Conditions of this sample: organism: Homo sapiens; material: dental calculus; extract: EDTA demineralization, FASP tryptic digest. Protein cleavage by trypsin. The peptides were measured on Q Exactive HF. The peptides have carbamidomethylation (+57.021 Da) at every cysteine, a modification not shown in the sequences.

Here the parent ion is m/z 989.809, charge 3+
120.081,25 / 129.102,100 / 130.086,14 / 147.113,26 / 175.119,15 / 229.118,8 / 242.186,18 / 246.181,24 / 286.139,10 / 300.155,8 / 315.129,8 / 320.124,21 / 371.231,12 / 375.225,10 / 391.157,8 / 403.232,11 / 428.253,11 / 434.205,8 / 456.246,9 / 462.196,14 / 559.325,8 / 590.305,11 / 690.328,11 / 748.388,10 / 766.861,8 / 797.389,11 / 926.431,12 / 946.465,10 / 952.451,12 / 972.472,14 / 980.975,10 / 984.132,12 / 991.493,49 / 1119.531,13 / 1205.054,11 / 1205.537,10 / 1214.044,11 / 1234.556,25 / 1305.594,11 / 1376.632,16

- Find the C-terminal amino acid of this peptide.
  Lysine, written K.

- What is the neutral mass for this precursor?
  2966.405 Da; that is (m/z − 1.00728) times 3.

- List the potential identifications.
  IKEGLTATTFEEDGVAAGNHEYCVEVK 0.99

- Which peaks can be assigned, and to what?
  y1 147.113, y2 246.181, y3 375.225, y6 797.389, y7 926.431, y10 1234.556, y11 1305.594, y12 1376.632, y14^2 766.861, y22^2 1214.044, b2 242.186, b3 371.231, b4 428.253, y1-H2O 129.102, y1-NH3 130.086, y22-NH3^2 1205.537, precursor-NH3^3 984.132, internal VE 229.118, internal EGL 300.155, Imm-F 120.081

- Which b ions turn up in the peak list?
  b2, b3 and b4.

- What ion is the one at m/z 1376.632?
  m/z 1376.632: y12, the last 12 residues (AAGNHEYCVEVK), charge 1+.

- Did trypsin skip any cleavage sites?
  1 missed: after K2.

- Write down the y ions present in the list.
  y1, y2, y3, y6, y7, y10, y11, y12, y14 and y22.